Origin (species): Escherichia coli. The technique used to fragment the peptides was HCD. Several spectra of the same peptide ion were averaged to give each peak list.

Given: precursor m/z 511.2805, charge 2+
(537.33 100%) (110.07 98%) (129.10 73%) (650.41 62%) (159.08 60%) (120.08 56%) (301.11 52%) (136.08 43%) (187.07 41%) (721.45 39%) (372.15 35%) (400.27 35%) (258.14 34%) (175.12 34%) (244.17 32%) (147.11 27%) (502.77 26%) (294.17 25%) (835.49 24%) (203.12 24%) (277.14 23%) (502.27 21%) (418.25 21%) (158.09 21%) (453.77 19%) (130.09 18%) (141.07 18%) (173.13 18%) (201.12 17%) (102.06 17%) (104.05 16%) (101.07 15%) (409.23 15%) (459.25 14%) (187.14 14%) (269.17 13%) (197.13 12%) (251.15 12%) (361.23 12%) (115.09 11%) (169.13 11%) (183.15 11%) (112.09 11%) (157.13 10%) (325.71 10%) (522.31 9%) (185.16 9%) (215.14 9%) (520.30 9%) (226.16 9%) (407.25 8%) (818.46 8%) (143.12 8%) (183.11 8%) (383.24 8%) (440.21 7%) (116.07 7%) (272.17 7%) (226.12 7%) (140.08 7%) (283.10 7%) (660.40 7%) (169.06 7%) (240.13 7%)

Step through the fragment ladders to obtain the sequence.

With m/z 511.2805 and charge 2+, the precursor has a neutral mass of 1020.546 Da.

Series: y; read from: C-terminus; start: water plus a proton (19.018):
y1 147.11: +128.09 = K
y2 244.17: +97.06 = P
y3 400.27: +156.10 = R
y4 537.33: +137.06 = H
y5 650.41: +113.08 = L/I
y6 721.45: +71.04 = A
y7 835.49: +114.04 = N
MH+ minus the last y ion: 186.06 = maybe W, or A + D, or E + G; order not shown

Reading from the N-terminal end, the b series starts at a proton (1.007):
b ion 187.07: +186.06 = maybe W, or A + D, or E + G; order not shown
b ion 301.11: +114.04 = N
b ion 372.15: +71.04 = A

Putting the steps together: [186.06]NALHRPK. This is not a full sequence. Each L may be isoleucine.

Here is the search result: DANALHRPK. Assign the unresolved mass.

The gap of 186.06 is DA, calculated 186.064.
Total: 1020.546 Da calculated, 1020.546 Da from the precursor.

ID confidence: secure
Marked peaks: 147.11 y1 | 244.17 y2 | 400.27 y3 | 537.33 y4 | 269.17 y4 2+ | 650.41 y5 | 325.71 y5 2+ | 721.45 y6 | 361.23 y6 2+ | 835.49 y7 | 418.25 y7 2+ | 453.77 y8 2+ | 187.07 b2 | 301.11 b3 | 372.15 b4 | 129.10 y1-H2O | 130.09 y1-NH3 | 226.16 y2-H2O | 383.24 y3-NH3 | 520.30 y4-NH3 | 818.46 y7-NH3 | 169.06 b2-H2O | 283.10 b3-H2O | 159.08 a2 | 502.27 parent-H2O 2+ | 502.77 parent-NH3 2+ | 251.15 int. LH | 294.17 int. HR | 407.25 int. LHR | 110.07 imm H | 112.09 imm R-NH3